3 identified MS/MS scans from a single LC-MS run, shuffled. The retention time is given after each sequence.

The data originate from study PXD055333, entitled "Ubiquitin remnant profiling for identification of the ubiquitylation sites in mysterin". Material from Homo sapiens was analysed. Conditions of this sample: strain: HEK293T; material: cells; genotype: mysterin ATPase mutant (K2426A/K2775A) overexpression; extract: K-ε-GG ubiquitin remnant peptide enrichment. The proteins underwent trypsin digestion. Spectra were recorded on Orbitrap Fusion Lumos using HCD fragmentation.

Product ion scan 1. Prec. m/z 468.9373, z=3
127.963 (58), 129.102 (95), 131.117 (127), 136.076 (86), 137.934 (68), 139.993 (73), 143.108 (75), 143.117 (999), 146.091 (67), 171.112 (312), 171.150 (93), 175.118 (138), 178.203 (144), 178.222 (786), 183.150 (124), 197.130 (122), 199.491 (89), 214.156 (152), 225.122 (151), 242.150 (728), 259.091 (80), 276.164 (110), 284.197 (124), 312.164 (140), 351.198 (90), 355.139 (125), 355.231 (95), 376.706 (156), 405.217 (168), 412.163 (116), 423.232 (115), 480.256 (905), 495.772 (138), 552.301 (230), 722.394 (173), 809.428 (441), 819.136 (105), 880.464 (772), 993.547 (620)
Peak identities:
  143.12 a2
  171.11 b2
  175.12 y1
  214.16 internal LQ-CO
  242.15 internal LQ
  276.16 y2
  284.20 b3
  355.23 internal LLQ
  405.22 y6(2+)
  423.23 y3
  480.26 y4
  552.30 y9-H2O(2+)
  722.39 y5
  809.43 y6
  880.46 y7
  993.55 y8
First choice: GLLQLASK[GG]GFTR
Match probability: 99%
Could also be: -
Eluted at 68.6 min

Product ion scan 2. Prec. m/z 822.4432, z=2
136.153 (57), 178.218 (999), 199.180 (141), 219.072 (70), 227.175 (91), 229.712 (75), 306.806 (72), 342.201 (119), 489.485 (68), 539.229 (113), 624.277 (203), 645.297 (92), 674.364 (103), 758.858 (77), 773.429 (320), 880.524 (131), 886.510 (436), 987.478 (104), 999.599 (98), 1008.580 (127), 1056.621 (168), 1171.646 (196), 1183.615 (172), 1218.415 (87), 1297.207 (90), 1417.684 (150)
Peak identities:
  199.18 a2
  227.18 b2
  342.20 b3
  645.30 b6
  674.36 y4
  773.43 y5
  886.51 y6
  999.60 y7
  1056.62 y8
  1171.65 y9
  1417.68 y11
First choice: LLDMDGIIVEK[GG]QR
Match probability: 99%
Could also be: -
Eluted at 69.8 min

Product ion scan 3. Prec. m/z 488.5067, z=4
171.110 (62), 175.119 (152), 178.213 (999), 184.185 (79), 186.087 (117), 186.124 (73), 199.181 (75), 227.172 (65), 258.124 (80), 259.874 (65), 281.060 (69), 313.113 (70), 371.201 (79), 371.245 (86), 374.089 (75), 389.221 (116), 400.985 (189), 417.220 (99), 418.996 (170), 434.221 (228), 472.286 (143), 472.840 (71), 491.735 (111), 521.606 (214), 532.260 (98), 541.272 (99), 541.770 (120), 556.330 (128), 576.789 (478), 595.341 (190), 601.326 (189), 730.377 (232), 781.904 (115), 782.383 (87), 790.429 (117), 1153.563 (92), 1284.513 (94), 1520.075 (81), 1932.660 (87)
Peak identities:
  175.12 y1
  186.12 y3(2+)
  258.12 b2-H2O
  371.25 y3
  389.22 b3
  434.22 y7(2+)
  472.29 y4
  491.74 y8(2+)
  521.61 y13(3+)
  532.26 y9-H2O(2+)
  541.27 y9(2+)
  541.77 y9(2+) M+1
  576.79 y10(2+)
  601.33 y5
  730.38 y6
  781.90 y13(2+)
  782.38 b13-NH3(2+)
First choice: QFLPAK[GG]AVDHEETPVR
Match probability: 99%
Could also be: -
Eluted at 53.7 min